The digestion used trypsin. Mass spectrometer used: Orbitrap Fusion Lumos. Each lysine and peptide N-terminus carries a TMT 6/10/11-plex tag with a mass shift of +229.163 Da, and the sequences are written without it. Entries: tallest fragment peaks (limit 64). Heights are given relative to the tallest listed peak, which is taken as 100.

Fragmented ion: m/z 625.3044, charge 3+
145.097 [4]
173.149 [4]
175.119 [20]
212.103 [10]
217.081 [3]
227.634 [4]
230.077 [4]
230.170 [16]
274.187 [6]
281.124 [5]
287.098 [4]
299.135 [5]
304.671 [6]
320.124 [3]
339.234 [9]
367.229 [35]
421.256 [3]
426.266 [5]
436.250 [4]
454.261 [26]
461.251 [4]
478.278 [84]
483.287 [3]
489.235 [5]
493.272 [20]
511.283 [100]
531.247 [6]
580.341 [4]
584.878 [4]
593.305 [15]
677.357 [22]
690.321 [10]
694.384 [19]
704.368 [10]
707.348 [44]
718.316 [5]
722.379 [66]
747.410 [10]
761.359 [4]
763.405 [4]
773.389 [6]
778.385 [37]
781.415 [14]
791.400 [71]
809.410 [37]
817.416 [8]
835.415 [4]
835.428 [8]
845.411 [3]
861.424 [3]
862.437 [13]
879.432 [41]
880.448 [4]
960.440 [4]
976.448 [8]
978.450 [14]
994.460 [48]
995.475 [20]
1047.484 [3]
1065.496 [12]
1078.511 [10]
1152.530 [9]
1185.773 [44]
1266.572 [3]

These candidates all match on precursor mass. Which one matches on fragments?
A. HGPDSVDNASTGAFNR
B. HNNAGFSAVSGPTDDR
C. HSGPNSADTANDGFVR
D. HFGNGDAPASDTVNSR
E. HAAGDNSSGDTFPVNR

Select C (HSGPNSADTANDGFVR). Looking at matched b and y ions, we get 2 for A, 2 for B, 21 for C, 2 for D and 2 for E.

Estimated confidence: near certain
Ions assigned: y1 (175.119), PN internal (212.103), DT internal (217.081), b2(2+) (227.634), ND internal (230.077), cleaved tag (230.170), y2 (274.187), PNS-H2O internal (281.124), NDG internal (287.098), PNS internal (299.135), b4(2+) (304.671), DGF internal (320.124), a1 (339.234), b1 (367.229), y3 (421.256), a2 (426.266), b2-H2O (436.250), b2 (454.261), y4-NH3 (461.251), y4 (478.278), a3 (483.287), b8-H2O(2+) (489.235), b3-H2O (493.272), b3 (511.283), y5 (593.305), y6-NH3 (690.321), a5 (694.384), b5-H2O (704.368), y6 (707.348), b5 (722.379), y7-NH3 (761.359), y7 (778.385), a6 (781.415), b6-H2O (791.400), b6 (809.410), y8-H2O (861.424), b7-H2O (862.437), y8 (879.432), b7 (880.448), y9-H2O (976.448), b8-NH3 (978.450), y9 (994.460), b8 (995.475), y10-H2O (1047.484), y10 (1065.496), b9-H2O (1078.511), y11 (1152.530), y12 (1266.572)